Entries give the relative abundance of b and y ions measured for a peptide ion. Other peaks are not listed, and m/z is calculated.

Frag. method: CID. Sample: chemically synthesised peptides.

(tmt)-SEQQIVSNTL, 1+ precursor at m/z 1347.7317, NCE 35
(446.245 80)(b2) (574.303 160)(b3) (702.362 669)(b4) (815.446 889)(b5)
(914.514 999)(b6) (1001.547 310)(b7) (1115.589 450)(b8) (1216.637 360)(b9)

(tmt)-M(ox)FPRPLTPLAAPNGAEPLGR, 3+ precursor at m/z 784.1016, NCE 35
(442.277 749)(y4) (455.741 250)(y9^2) (685.397 500)(b10^2) (720.915 999)(b11^2)
(769.442 500)(b12^2) (910.474 999)(y9) (955.014 999)(b16^2) (987.565 250)(b6)
(1052.548 250)(y11)

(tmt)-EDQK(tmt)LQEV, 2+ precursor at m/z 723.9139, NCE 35
(359.213 80)(b1) (474.240 539)(b2) (480.282 150)(b4^2) (536.824 240)(b5^2)
(600.853 659)(b6^2) (602.298 140)(b3) (665.374 999)(b7^2) (845.529 50)(y5)
(959.556 30)(b4) (973.588 350)(y6) (1072.640 50)(b5) (1088.615 90)(y7)
(1200.699 30)(b6)

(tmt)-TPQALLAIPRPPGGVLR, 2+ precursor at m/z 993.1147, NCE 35
(331.218 290)(b1) (387.271 64)(y3) (426.264 193)(y8^2) (444.293 97)(y4)
(474.791 32)(y9^2) (531.333 32)(y10^2) (556.329 161)(b3) (566.851 32)(y11^2)
(598.367 64)(y6) (623.393 32)(y12^2) (627.366 258)(b4) (645.908 32)(b10^2)
(679.935 97)(y13^2) (695.420 580)(y7) (715.454 64)(y14^2) (740.450 451)(b5)
(771.472 32)(b13^2) (828.009 999)(y16^2) (849.517 129)(b15^2) (853.534 451)(b6)
(906.059 483)(b16^2) (924.572 838)(b7) (948.574 451)(y9) (1037.656 677)(b8)
(1061.658 97)(y10) (1132.695 129)(y11) (1245.779 97)(y12) (1290.810 387)(b10)
(1358.863 64)(y13) (1429.900 64)(y14) (1655.011 97)(y16) (1811.110 161)(b16)

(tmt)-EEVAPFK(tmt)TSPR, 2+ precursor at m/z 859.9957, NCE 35
(272.172 30)(y2) (359.204 300)(y3) (460.251 190)(y4) (488.255 759)(b2)
(531.319 130)(y7^2) (566.837 90)(y8^2) (587.324 589)(b3) (616.372 170)(y9^2)
(630.374 140)(b7^2) (658.361 659)(b4) (680.893 500)(y10^2) (724.414 140)(b9^2)
(755.414 20)(b5) (772.940 110)(b10^2) (817.509 80)(y5) (902.482 40)(b6)
(964.578 40)(y6) (1061.630 999)(y7) (1132.668 719)(y8) (1231.736 440)(y9)
(1259.740 80)(b7) (1360.779 330)(y10) (1447.820 60)(b9) (1544.872 90)(b10)

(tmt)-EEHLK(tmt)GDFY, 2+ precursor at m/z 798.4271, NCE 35
(359.213 30)(b1) (488.255 60)(b2) (548.332 120)(b5^2) (576.843 30)(b6^2)
(625.314 60)(b3) (634.356 999)(b7^2) (707.890 120)(b8^2) (738.398 40)(b4)
(858.456 60)(y5) (971.540 40)(y6) (1108.599 70)(y7) (1237.641 30)(y8)

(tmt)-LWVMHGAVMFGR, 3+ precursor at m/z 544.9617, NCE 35
(175.119 10)(y1) (232.140 20)(y2) (343.254 50)(b1) (379.209 110)(y3)
(437.721 559)(y8^2) (448.754 270)(b5^2) (477.265 410)(b6^2) (503.241 80)(y9^2)
(510.249 270)(y4) (512.784 500)(b7^2) (529.334 130)(b2) (562.318 270)(b8^2)
(609.318 260)(y5) (627.838 80)(b9^2) (628.402 480)(b3) (645.815 50)(y11^2)
(680.355 240)(y6) (701.372 40)(b10^2) (729.883 20)(b11^2) (737.376 999)(y7)
(759.443 779)(b4) (874.435 160)(y8) (1005.476 20)(y9)

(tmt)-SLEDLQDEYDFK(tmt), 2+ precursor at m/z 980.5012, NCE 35
(317.202 70)(b1) (376.276 120)(y1) (430.286 80)(b2) (523.344 979)(y2)
(559.329 190)(b3) (638.371 120)(y3) (674.356 999)(b4) (787.440 170)(b5)
(801.434 190)(y4) (915.498 200)(b6) (930.477 529)(y5) (1030.525 649)(b7)
(1045.504 220)(y6) (1159.568 190)(b8) (1173.562 90)(y7) (1286.647 609)(y8)
(1322.631 80)(b9) (1401.674 170)(y9) (1437.658 719)(b10) (1530.716 60)(y10)
(1584.727 70)(b11) (1643.800 50)(y11)

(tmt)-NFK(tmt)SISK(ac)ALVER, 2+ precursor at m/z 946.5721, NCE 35
(304.162 20)(y2) (344.213 110)(b1) (403.230 30)(y3) (422.748 30)(y7^2)
(479.290 10)(y8^2) (491.282 90)(b2) (516.314 100)(y4) (568.347 20)(b6^2)
(587.351 150)(y5) (653.400 200)(b7^2) (688.919 999)(b8^2) (701.435 80)(y10^2)
(745.461 739)(b9^2) (757.457 130)(y6) (774.969 270)(y11^2) (794.995 420)(b10^2)
(844.489 260)(y7) (848.539 320)(b3) (859.516 450)(b11^2) (935.571 120)(b4)
(957.573 70)(y8) (1044.605 240)(y9) (1048.656 200)(b5) (1135.688 110)(b6)
(1305.793 160)(b7) (1376.830 110)(b8) (1401.863 160)(y10) (1489.914 100)(b9)
(1548.931 100)(y11) (1588.983 70)(b10) (1718.025 350)(b11)